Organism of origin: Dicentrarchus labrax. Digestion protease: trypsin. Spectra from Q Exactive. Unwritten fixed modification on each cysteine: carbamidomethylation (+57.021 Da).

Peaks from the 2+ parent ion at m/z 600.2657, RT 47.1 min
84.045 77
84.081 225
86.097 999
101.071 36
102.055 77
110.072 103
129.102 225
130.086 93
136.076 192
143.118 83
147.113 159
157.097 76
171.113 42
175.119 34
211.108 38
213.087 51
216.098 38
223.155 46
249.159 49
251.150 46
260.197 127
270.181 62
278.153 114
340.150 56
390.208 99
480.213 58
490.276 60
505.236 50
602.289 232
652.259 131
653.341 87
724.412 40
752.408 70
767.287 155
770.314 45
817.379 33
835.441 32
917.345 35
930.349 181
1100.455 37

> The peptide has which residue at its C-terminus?
K (lysine).

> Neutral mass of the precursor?
1198.517 Da, obtained as 2 × (m/z − 1.00728).

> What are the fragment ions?
147.113: y1, 278.153: y2, 480.213: y4, 652.259: y6, 767.287: y7, 930.349: y8, 1100.455: y10, 157.097: b2, 270.181: b3, 130.086: y1-NH3, 129.102: a2, 143.118: GI-CO internal, 171.113: GI internal, 84.081: imm K-NH3, 86.097: imm L/I, 136.076: imm Y

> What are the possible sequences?
VGIYDGDSDMK
Confidence: very strong

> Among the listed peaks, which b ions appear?
b2 and b3.